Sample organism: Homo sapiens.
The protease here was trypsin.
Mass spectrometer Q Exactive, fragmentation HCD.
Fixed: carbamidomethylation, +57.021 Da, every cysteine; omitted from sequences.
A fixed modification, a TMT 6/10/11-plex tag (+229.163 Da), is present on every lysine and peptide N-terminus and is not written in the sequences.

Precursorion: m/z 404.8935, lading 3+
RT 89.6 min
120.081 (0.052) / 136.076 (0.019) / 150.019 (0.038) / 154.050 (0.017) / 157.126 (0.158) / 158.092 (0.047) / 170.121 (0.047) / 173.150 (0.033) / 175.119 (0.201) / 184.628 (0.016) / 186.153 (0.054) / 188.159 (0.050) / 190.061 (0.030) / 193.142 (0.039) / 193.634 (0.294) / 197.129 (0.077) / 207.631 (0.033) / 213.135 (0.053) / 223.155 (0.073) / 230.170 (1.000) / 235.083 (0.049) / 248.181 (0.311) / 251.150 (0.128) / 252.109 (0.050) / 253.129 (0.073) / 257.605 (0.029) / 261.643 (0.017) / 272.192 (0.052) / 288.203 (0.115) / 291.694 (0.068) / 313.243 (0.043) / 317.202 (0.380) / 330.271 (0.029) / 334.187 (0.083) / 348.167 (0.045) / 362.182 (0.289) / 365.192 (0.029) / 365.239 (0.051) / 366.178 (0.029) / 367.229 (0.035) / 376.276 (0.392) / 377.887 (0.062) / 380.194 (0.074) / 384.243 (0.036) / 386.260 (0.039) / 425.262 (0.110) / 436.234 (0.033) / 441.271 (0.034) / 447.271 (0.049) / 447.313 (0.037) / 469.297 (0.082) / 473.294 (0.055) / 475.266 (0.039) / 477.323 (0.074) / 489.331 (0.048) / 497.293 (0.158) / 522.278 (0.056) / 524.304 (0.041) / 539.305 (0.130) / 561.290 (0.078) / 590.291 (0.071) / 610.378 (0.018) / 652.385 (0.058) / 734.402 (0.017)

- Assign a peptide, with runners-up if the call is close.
  SPM(ox)LNHLR, 0.99

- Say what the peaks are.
  158.092: y1-NH3
175.119: y1
213.135: y3²⁺
230.170: tag ion
261.643: y4-NH3²⁺
288.203: y2
317.202: b1
365.192: int LNH
386.260: a2
425.262: y3
497.293: b3-CH4SO
522.278: y4-NH3
539.305: y4
561.290: b3
610.378: b4-CH4SO
652.385: y5

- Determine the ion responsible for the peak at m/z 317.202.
  That peak, m/z 317.202, is b1: the first residue (S), charge 1+.

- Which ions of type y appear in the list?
  y1, y2, y3, y4 and y5.

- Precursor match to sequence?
  The theoretical m/z is 404.8955, which gives an error of -5.0 ppm.

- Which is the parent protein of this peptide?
  Collagen alpha-6(VI) chain (COL6A6, A6NMZ7), residues 88 to 95.